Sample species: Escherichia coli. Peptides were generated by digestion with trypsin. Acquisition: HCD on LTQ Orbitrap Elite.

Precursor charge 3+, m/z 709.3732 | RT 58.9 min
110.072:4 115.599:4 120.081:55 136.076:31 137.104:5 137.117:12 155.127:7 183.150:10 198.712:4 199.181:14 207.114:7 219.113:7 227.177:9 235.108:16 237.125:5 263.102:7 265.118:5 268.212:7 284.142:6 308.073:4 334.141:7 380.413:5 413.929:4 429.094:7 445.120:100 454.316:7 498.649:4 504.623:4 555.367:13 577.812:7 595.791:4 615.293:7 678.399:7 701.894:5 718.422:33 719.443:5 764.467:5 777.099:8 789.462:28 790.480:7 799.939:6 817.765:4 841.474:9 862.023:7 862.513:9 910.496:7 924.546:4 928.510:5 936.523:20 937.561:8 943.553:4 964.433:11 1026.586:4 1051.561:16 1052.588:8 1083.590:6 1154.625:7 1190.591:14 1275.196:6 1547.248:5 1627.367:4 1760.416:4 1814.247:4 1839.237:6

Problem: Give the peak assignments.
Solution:
mz,ion
155.127,y1
268.212,y2
454.316,y4
555.367,y5
718.422,y6
789.462,y7
936.523,y8
1051.561,y9
227.177,b2
678.399,b6
841.474,b7
928.510,b8
1190.591,b10
595.791,b10²⁺
137.117,y1-H2O
910.496,b8-H2O
199.181,a2
207.114,internal-SF-CO
219.113,internal-FA
235.108,internal-SF
237.125,internal-YT-CO
263.102,internal-FD
265.118,internal-YT
334.141,internal-DFA
120.081,imm. F
136.076,imm. Y

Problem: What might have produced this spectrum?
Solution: LLK[Label:13C(6)15N(2)]EEGYSFDFAYTSVLK[Label:13C(6)15N(2)] 99%